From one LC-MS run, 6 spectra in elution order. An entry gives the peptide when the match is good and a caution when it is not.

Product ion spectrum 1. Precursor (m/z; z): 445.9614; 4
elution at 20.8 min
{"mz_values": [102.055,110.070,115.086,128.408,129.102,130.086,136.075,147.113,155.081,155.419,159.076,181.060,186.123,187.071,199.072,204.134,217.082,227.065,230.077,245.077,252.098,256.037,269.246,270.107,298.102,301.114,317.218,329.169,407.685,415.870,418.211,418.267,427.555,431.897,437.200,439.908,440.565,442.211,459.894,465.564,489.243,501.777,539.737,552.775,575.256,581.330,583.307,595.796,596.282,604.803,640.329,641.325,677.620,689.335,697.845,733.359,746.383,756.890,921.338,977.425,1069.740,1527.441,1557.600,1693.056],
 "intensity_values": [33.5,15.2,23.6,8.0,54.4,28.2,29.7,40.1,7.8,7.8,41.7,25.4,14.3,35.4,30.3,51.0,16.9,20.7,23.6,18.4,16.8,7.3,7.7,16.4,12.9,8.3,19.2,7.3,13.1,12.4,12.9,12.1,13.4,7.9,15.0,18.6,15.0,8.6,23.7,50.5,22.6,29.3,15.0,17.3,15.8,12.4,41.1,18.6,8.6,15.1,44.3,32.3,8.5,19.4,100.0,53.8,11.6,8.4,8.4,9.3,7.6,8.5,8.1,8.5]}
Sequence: EDAAN[+0.9840]NYARGHYTIGK
Certainty: fairly high
Modifications: deamidation on N5; Chemical formula: C76H113N23O27; Share of listed intensity explained: 63%
Explained peaks: 102.06 a1, 110.07 imm(H), 129.10 y1-H2O, 130.09 y1-NH3, 136.08 imm(Y), 147.11 y1, 159.08 int(DA-CO), 186.12 y2-H2O, 187.07 int(DA), 204.13 y2, 217.08 a2, 227.07 b2-H2O, 230.08 int(N[+0.9840]N), 245.08 b2, 298.10 b3-H2O, 301.11 int(AN[+0.9840]N), 317.22 y3, 418.27 y4, 465.56 y12^3, 489.24 y13^3, 501.78 y9^2, 581.33 y5, 583.31 y10^2, 640.33 y11^2, 689.34 y12-NH3^2, 697.85 y12^2, 733.36 y13^2

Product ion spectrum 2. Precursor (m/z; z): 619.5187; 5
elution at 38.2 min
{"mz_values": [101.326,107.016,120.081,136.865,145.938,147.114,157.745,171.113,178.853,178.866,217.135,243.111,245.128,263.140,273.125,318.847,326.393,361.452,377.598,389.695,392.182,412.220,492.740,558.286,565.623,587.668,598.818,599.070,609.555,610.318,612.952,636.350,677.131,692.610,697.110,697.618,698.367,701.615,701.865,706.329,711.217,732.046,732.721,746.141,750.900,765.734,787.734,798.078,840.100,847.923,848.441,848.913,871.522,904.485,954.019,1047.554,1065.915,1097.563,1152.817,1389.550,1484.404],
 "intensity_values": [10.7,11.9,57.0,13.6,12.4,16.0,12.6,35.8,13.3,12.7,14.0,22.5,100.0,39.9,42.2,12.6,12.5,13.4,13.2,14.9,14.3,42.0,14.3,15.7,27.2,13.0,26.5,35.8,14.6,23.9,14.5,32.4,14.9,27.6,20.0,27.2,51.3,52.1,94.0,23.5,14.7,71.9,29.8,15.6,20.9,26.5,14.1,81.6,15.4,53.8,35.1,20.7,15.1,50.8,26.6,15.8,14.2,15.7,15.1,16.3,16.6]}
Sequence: [+42.0106]-TFPTVNPTTGEVIGHVAEGDRADVDRAVK
Certainty: fairly high
Modifications: acetylation on the N-terminus; Chemical formula: C133H213N39O46; Share of listed intensity explained: 40%
Explained peaks: 120.08 imm(F), 147.11 y1, 263.14 a2, 273.13 b2-H2O, 412.22 int(PTVN), 565.62 y16^3, 636.35 y18^3, 698.37 y20^3, 732.05 y21^3, 750.90 y14^2, 765.73 y22^3, 798.08 y23^3, 847.92 y16^2, 904.49 y17^2, 954.02 y18^2, 1097.56 y21^2

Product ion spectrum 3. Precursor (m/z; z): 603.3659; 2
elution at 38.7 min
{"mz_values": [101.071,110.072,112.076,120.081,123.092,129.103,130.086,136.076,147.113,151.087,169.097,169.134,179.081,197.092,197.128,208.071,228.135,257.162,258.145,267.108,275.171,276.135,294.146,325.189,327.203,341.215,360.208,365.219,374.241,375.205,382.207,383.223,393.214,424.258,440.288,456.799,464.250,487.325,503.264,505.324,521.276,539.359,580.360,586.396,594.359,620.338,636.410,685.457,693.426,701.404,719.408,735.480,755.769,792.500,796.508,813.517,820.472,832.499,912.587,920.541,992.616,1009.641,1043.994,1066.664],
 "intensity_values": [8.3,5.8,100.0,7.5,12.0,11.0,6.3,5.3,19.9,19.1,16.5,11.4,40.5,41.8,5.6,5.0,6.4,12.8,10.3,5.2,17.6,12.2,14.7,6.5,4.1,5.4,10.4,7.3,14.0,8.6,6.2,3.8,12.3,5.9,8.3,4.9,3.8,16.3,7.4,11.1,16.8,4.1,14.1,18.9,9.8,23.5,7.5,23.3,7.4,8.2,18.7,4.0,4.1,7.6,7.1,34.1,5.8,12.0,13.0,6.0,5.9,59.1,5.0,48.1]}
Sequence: [+42.0106]-PGPVQVVLVQK
Certainty: high
Modifications: acetylation on the N-terminus; Chemical formula: C56H96N14O15; Share of listed intensity explained: 83%
Explained peaks: 101.07 imm(Q), 112.08 a1, 129.10 y1-H2O, 130.09 y1-NH3, 147.11 y1, 169.10 a2, 169.13 int(PV-CO), 179.08 b2-H2O, 197.09 b2, 197.13 int(PV), 228.14 int(VQ), 257.16 y2-H2O, 258.15 y2-NH3, 275.17 y2, 276.14 b3-H2O, 294.15 b3, 325.19 int(PVQ), 327.20 int(VQV), 365.22 a4, 374.24 y3, 375.21 b4-H2O, 382.21 int(GPVQ), 393.21 b4, 424.26 int(PVQV), 440.29 int(QVVL), 456.80 y8^2, 487.33 y4, 503.26 b5-H2O, 505.32 y9^2, 521.28 b5, 586.40 y5, 594.36 precursor-H2O^2, 620.34 b6, 636.41 int(PVQVVL), 685.46 y6, 701.40 b7-H2O, 719.41 b7, 813.52 y7, 832.50 b8, 912.59 y8, 992.62 y9-NH3, 1009.64 y9, 1066.66 y10

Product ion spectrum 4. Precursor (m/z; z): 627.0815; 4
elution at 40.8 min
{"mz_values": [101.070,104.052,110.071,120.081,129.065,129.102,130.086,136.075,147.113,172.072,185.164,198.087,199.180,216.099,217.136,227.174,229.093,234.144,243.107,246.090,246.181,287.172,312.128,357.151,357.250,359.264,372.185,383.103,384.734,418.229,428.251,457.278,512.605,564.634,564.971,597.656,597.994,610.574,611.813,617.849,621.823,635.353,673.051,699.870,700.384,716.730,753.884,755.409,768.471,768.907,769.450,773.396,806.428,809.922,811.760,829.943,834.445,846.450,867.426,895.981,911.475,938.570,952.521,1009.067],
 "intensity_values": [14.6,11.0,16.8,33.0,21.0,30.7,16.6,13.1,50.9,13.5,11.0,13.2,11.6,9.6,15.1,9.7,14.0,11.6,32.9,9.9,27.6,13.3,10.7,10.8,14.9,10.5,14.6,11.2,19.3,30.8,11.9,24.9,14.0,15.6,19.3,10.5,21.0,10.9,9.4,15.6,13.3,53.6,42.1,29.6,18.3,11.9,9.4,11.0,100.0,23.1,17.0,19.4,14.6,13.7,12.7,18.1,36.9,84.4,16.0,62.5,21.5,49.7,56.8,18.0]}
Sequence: AGNNMLLVGVHGPRTPC[+57.0215]EEILVK isolated at M+1
Certainty: fairly high
Modifications: carbamidomethylation on C17; Chemical formula: C108H182N32O32S2; Share of listed intensity explained: 54%
Explained peaks: 101.07 a2, 104.05 imm(M), 110.07 imm(H), 129.07 b2, 129.10 y1-H2O, 130.09 y1-NH3, 147.11 y1, 172.07 int(GN), 199.18 int(LL-CO), 227.17 int(LL), 229.09 int(NN), 243.11 b3, 246.09 int(NM), 246.18 y2, 357.15 b4, 359.26 y3, 512.61 y13^3, 564.63 y15^3, 564.97 y15^3 isotope, 597.66 y16^3, 597.99 y16^3 isotope, 621.82 b13-H2O^2, 635.35 y17^3, 673.05 y18^3, 699.87 y12^2, 716.73 y19^3, 811.76 y22^3, 846.45 y15^2, 895.98 y16^2, 952.52 y17^2, 1009.07 y18^2

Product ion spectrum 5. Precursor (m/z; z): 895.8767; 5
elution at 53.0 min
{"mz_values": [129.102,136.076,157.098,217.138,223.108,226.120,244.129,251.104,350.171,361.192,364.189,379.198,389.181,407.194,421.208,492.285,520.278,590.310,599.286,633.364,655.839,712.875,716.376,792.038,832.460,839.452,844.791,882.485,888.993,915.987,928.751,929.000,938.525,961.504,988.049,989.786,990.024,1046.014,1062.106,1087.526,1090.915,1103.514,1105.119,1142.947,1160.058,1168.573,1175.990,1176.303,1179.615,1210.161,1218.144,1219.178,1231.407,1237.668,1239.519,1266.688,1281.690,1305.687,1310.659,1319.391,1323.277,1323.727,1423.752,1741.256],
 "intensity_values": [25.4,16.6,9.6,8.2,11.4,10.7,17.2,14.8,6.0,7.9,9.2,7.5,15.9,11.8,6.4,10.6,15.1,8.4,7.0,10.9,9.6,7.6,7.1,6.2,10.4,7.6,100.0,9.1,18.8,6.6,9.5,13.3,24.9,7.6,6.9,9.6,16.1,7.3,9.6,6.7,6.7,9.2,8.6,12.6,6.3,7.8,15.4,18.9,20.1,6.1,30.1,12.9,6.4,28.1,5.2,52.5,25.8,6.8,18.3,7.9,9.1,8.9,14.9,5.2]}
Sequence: GVSYLLMGQVEENRGPVLPPESFVVLHRPNQDQILTNLSK isolated at M+1
Certainty: medium
Not ruled out: GVSYLLMGQVEEN[+0.9840]RGPVLPPESFVVLHRPNQDQILTNLSK (very low)
Explained peaks under the best match: 129.10 a2, 136.08 imm(Y), 157.10 b2, 223.11 int(SY-CO), 226.12 b3-H2O, 244.13 b3, 251.10 int(SY), 350.17 int(VSY), 364.19 int(SYL), 379.20 a4, 389.18 b4-H2O, 407.19 b4, 492.29 a5, 520.28 b5, 633.36 b6, 832.46 y14^2, 844.79 y22^3, 882.49 y23^3, 888.99 y15^2, 938.53 y16^2, 988.05 y17^2, 1105.12 y19^2, 1142.95 y30^3, 1168.57 b22-NH3^2, 1218.14 y21^2, 1237.67 y33^3, 1266.69 y22^2

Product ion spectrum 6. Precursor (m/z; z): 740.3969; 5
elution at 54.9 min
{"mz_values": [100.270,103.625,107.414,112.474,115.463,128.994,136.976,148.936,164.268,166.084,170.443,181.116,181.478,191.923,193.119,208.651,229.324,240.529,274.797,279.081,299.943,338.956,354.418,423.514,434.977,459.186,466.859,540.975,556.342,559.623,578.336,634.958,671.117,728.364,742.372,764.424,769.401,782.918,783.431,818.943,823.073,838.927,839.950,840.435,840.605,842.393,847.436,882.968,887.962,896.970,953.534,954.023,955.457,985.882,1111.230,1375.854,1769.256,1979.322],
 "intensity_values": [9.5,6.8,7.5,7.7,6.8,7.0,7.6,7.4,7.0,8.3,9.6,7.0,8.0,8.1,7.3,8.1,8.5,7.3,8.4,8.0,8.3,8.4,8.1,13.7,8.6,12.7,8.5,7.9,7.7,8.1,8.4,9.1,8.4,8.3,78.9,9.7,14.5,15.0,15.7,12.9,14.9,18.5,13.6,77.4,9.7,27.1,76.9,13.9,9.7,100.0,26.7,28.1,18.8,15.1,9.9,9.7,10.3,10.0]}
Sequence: GVPLYRHIADLAGNSEVILPVPAFNVIN[+0.9840]GGSHAGNK
Certainty: low
Not ruled out: GVPLYRHIADLAGNSEVILPVPAFNVINGGSHAGN[+0.9840]K (very low)
Explained peaks under the best match: 742.37 y15^2, 782.92 b15^2, 838.93 b16-NH3^2, 840.44 y17^2, 847.44 b16^2, 887.96 b17-H2O^2, 896.97 b17^2, 955.46 y10, 1111.23 y32^3

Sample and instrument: Organism(s): Homo sapiens. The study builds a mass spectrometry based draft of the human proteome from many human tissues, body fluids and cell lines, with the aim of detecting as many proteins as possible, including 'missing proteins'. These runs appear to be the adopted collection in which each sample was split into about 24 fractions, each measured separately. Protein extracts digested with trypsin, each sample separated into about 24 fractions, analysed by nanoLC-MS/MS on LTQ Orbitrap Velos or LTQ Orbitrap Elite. Protease: trypsin. Fragmentation by HCD.